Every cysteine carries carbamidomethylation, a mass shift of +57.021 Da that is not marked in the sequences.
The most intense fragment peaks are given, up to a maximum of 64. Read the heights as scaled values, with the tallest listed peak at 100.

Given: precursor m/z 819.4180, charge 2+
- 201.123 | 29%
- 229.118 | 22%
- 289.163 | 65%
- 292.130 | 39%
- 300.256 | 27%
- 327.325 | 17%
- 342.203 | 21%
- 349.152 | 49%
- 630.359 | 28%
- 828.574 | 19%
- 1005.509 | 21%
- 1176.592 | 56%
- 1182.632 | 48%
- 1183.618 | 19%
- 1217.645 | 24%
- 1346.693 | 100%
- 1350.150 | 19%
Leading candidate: YQGLGNDFILLDNR 0.80; else YQGLGNDFILIDNR 0.05
Matched peaks for the leading candidate:
y2 +NR: 289.163
y5 +LLD: 630.359
y10: 1176.592
b2 +YQ: 292.130
b3 +G: 349.152
internal-LD-CO: 201.123
internal-LD: 229.118
internal-LLD: 342.203

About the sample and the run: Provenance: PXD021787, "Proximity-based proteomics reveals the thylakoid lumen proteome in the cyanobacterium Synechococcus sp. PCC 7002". Organisms in this study: Synechococcus sp. and Picosynechococcus sp. PCC 7002. The proteins were cleaved with trypsin. Run on Q Exactive HF-X. Where isotope peaks gave a fragment's charge, it was converted to its singly charged m/z.